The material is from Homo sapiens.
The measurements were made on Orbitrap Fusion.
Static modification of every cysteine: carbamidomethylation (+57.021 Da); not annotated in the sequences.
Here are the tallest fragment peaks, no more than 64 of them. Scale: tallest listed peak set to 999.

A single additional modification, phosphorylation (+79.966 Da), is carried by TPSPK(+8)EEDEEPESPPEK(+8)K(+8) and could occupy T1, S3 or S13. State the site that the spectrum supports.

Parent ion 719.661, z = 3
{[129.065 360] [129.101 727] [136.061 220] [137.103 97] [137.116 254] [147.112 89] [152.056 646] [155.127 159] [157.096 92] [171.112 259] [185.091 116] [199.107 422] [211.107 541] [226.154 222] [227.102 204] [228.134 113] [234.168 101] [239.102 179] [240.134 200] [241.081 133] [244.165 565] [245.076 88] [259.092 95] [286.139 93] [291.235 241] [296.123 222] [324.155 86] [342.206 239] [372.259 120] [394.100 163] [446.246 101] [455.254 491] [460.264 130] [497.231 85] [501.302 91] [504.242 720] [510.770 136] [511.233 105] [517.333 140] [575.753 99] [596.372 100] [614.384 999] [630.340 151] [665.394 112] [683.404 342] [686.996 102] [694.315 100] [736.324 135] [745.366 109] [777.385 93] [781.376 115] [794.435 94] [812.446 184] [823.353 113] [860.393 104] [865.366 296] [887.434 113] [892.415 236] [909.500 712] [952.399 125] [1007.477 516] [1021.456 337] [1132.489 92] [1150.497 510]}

The modification is on S13: TPSPK(+8)EEDEEPES(ph)PPEK(+8)K(+8). It is S13, and not S3, that fits y8++ at 504.242, y8 at 1007.477 and b10 at 1150.497. What is seen for y8++ at 504.242, y8 at 1007.477 and b10 at 1150.497 fits S13 and does not fit T1.

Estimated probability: 99%
Assignments: [(137.116, "y1-H2O"), (155.127, "y1"), (157.096, "internal PS-CO"), (171.112, "a2"), (185.091, "internal PS"), (199.107, "b2"), (227.102, "internal EP"), (234.168, "internal PK(+8)"), (241.081, "internal EE-H2O"), (245.076, "internal ED"), (259.092, "internal EE"), (286.139, "b3"), (291.235, "y2"), (324.155, "internal PPE"), (342.206, "y6-H3PO4++"), (394.100, "internal PES(ph)"), (455.254, "y8-H3PO4++"), (460.264, "internal PPEK(+8)"), (504.242, "y8++"), (511.233, "b9++"), (517.333, "y4"), (575.753, "b10++"), (596.372, "y5-H2O"), (614.384, "y5"), (683.404, "y6-H3PO4"), (686.996, "p-H3PO4+++"), (736.324, "internal PK(+8)EEDE"), (777.385, "b7"), (781.376, "y6"), (812.446, "y7-H3PO4"), (887.434, "y15-H3PO4++"), (892.415, "b8"), (909.500, "y8-H3PO4"), (1007.477, "y8"), (1021.456, "b9"), (1132.489, "b10-H2O"), (1150.497, "b10")]